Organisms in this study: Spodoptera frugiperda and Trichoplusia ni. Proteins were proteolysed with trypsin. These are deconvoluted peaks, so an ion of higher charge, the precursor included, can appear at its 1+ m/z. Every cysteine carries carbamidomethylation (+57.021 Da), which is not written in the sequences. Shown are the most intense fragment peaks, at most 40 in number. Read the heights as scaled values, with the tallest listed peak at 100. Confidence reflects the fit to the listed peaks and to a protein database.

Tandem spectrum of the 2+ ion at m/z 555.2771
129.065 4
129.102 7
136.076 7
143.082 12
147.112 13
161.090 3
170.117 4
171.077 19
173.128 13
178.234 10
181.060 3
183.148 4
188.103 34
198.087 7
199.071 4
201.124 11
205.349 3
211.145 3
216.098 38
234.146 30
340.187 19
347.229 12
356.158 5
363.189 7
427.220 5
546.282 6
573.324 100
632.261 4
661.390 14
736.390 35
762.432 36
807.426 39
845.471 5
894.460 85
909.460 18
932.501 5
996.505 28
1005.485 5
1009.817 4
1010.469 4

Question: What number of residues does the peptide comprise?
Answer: Number of residues: 10.

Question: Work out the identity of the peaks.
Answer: {"147.11": "y1", "234.15": "y2", "363.19": "y3", "573.32": "y5", "736.39": "y6", "807.43": "y7", "894.46": "y8", "216.10": "b2", "129.10": "y1-H2O", "198.09": "b2-H2O", "199.07": "b2-NH3", "356.16": "b4-H2O", "188.10": "a2", "546.28": "precursor-H2O^2", "183.15": "PL-CO internal", "211.15": "PL internal", "340.19": "PLE internal", "427.22": "PLES internal", "136.08": "imm(Y)"}

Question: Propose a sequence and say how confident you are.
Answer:
#1 NTSAYPLESK, 0.99

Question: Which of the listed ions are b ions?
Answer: b2.

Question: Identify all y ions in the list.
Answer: y1, y2, y3, y5, y6, y7 and y8.

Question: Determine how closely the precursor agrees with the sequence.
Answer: m/z calculated: 555.2773. Resulting error: -0.4 ppm.